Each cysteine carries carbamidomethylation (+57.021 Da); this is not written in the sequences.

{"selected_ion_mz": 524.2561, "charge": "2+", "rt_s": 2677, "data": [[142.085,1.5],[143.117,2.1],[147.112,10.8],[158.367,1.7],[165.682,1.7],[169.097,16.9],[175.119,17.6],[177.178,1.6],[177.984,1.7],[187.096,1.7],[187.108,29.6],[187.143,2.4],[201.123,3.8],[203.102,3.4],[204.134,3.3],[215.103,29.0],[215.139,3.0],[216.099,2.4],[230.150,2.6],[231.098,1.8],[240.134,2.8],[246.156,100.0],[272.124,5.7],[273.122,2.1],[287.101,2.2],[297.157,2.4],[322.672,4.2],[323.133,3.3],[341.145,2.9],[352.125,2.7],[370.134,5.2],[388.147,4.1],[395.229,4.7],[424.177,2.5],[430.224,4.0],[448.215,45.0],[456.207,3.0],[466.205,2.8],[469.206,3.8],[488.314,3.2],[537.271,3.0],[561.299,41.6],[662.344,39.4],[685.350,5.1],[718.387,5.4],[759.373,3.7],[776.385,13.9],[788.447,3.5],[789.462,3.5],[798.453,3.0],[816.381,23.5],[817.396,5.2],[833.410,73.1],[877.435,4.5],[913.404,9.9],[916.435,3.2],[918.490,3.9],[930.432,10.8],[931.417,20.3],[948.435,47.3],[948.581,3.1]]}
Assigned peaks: y1 +R 175.119; y2 +A 246.156; y4 +SD 448.215; y5 +I 561.299; y6 +T 662.344; y7 +N 776.385; y8 +G 833.410; y9 +D 948.435; b2 +VD 215.103; b3 +G 272.124; y6-H2O^2 322.672; y8-NH3 816.381; y9-H2O 930.432; y9-NH3 931.417; y9-NH3^2 466.205; b5-H2O 469.206; a2 187.108; int. TI-CO 187.143; int. IS 201.123; int. TI 215.139; int. NT 216.099; int. DGN 287.101; int. DGNT 388.147
Leading candidate: VDGNTISDAR
Chance of being right: 99%
Competing matches: -
Modifications: none
Molecular formula: C41H70N14O18
Calculated mass: 1046.4993 Da
Precursor error: -1.5 ppm
Explained intensity: 78%
Bonds covered: 8 of 9
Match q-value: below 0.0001
Organism: Bdellovibrio bacteriovorus
Neutral mass: 1046.498 Da

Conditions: For digestion, trypsin was used. Precursors were fragmented using HCD.